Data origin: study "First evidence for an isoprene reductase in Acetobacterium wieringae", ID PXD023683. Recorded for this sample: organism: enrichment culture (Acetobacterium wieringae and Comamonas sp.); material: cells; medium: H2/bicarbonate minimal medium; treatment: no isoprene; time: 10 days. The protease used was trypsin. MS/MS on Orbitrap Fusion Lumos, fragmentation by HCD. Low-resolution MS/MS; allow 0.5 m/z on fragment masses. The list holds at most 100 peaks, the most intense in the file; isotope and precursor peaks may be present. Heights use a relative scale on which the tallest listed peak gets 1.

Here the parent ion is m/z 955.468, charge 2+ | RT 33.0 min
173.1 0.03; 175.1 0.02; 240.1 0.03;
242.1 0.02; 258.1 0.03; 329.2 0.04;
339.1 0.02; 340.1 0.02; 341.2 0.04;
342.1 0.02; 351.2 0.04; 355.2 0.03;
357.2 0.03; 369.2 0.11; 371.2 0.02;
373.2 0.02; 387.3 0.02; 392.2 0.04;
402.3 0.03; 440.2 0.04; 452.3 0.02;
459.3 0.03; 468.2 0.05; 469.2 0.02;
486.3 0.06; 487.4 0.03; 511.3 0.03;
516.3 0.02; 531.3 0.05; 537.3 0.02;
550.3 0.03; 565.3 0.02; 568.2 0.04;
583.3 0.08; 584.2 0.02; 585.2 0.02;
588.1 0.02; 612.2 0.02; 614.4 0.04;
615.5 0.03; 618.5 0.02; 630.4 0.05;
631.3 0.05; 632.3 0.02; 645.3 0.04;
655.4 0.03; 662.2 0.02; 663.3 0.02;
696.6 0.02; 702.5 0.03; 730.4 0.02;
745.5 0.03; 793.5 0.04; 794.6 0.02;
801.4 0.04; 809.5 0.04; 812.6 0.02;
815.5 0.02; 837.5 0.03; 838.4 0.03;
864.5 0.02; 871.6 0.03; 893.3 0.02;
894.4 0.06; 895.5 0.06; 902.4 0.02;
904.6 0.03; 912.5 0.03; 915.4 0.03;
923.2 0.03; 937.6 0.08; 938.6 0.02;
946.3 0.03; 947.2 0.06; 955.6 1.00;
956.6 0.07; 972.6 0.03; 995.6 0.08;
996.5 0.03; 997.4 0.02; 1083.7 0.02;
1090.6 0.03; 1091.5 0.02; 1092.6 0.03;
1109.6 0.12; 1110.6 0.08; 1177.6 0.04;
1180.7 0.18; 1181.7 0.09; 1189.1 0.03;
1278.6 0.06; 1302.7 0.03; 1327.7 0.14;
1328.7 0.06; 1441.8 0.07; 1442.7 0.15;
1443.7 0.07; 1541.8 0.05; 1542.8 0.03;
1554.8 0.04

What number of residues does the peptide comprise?
A total of 16 residues.

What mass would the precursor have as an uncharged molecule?
From (m/z − 1.00728) × 2 we get 1908.921 Da.

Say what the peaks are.
y1 at 175.1, y3 at 402.3, y4 at 531.3, y5 at 630.4, y6 at 793.5, y7 at 894.4, y8 at 995.6, y9 at 1109.6, y10 at 1180.7, y11 at 1327.7, y12 at 1442.7, y13 at 1541.8, b2 at 240.1, b3 at 369.2, b4 at 468.2, b5 at 583.3, b6 at 730.4, b7 at 801.4, b8 at 915.4, y9-NH3 at 1092.6, b3-H2O at 351.2, b5-H2O at 565.3, a3 at 341.2, a4 at 440.2, b5 isotope at 584.2, y6 isotope at 794.6, y8 isotope at 996.5, y9 isotope at 1110.6, y10 isotope at 1181.7, y11 isotope at 1328.7, y12 isotope at 1443.7, y13 isotope at 1542.8

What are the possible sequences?
[Gln->pyro-Glu]-QKEVDFANTTYVEQVR, firm, 99%

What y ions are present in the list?
y1, y3, y4, y5, y6, y7, y8, y9, y10, y11, y12 and y13.

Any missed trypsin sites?
1, namely after K2.

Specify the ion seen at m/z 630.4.
At m/z 630.4: y5, corresponding to the last 5 residues (VEQVR), charge 1+.